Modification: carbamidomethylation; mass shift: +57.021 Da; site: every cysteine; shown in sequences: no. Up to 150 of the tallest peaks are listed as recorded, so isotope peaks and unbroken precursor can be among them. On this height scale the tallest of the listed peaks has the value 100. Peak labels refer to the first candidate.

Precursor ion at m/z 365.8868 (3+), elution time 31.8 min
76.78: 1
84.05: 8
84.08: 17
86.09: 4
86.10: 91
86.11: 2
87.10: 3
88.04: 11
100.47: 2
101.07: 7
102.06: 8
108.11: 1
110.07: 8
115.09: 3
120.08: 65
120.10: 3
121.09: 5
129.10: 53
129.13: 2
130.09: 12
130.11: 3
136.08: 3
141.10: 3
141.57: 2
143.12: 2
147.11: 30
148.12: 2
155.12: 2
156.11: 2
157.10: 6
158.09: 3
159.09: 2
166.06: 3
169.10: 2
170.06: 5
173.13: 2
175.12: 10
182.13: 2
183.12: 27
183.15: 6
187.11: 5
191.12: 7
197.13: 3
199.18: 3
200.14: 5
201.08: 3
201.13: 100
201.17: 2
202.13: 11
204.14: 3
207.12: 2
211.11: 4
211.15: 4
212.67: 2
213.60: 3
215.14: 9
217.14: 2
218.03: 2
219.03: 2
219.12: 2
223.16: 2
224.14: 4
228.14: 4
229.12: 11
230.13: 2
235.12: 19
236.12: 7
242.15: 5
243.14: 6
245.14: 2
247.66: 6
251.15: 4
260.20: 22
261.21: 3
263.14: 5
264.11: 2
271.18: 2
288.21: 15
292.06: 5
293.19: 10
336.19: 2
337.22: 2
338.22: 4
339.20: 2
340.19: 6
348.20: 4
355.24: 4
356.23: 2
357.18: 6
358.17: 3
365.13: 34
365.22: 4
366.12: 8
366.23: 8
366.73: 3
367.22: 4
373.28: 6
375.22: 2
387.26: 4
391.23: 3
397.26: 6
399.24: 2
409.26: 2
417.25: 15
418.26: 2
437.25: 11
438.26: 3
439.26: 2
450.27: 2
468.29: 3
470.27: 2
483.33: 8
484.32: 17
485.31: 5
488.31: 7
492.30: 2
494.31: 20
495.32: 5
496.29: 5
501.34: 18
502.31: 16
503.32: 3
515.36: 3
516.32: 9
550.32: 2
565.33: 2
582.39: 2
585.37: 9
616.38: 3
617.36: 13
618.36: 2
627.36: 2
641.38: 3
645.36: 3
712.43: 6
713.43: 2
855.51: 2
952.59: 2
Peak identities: 147.11 y1, 260.20 y2, 397.26 y3, 494.31 y4, 247.66 y4^2, 641.38 y5, 712.43 y6, 228.14 b2, 129.10 y1-H2O, 130.09 y1-NH3, 348.20 y6-NH3^2, 211.11 b2-NH3, 437.25 b5-H2O, 101.07 a1, 200.14 a2, 84.05 immonium Q-NH3, 84.08 immonium K-NH3, 86.10 immonium L/I, 110.07 immonium H, 120.08 immonium F, 87.10 immonium L/I isotope, 121.09 immonium F isotope, 130.11 y1-H2O isotope, 148.12 y1 isotope, 261.21 y2 isotope, 438.26 b5-H2O isotope, 439.26 b5-H2O 2nd isotope, 495.32 y4 isotope, 713.43 y6 isotope
Peptide call: QVGVAFPHIK
Confidence: firm, 99%
Lower-ranked matches: none close
Molecular formula: C52H82N14O12; Monoisotopic mass: 1094.6237 Da; Error: +13.6 ppm; Intensity explained: 38%; Bond coverage: 7 of 9; Protein match: X-ray repair cross-complementing protein 5 (XRCC5, P13010); Protein positions: 404-413; Order not shown by the fragments: Q1-V2, G3-V4

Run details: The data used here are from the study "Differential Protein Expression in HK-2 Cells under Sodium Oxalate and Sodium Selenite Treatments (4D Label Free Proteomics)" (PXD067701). Sampled organism(s): Homo sapiens. Urea lysis, FASP trypsin digestion; nanoLC (EASY nLC 1200, 30 cm C18, 150 min gradient) on Q Exactive HF-X, data-dependent acquisition, HCD top 60. The sample: strain: HK-2; material: cells. The peptides result from digestion with trypsin. The fragmentation method was HCD.